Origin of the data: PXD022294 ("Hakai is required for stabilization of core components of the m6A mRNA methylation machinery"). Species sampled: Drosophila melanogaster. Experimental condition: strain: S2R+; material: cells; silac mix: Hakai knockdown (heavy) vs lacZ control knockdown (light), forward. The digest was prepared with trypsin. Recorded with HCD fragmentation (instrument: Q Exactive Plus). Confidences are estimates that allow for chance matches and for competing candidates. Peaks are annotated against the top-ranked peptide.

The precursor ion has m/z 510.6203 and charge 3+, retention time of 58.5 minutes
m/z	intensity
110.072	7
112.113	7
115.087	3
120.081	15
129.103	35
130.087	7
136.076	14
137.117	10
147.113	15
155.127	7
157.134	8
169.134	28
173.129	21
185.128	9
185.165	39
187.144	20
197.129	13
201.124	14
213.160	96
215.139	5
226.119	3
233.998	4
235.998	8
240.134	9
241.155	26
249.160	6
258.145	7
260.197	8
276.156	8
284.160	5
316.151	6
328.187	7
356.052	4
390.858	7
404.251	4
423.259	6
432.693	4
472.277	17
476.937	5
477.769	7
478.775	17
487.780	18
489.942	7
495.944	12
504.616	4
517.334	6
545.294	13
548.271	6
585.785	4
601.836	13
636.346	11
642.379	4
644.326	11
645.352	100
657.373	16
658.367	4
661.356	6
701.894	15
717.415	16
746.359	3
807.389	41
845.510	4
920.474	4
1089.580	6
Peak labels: 147.113 y1, 276.156 y2, 404.251 y3, 517.334 y4, 717.415 y6, 845.510 y7, 423.259 y7++, 487.780 y8++, 1089.580 y9, 545.294 y9++, 601.836 y10++, 645.352 y11++, 701.894 y12++, 241.155 b2, 328.187 b3, 129.103 y1-H2O, 130.087 y1-NH3, 258.145 y2-H2O, 478.775 y8-H2O++, 636.346 y11-H2O++, 213.160 a2, 504.616 prec-H2O+++, 173.129 internal LS-CO, 201.124 internal LS, 316.151 internal SID
Best match: [Delta:H(2)C(2)]-TLSIDEKAEIKEK, probability 0.75
Observed mass: 1528.839 Da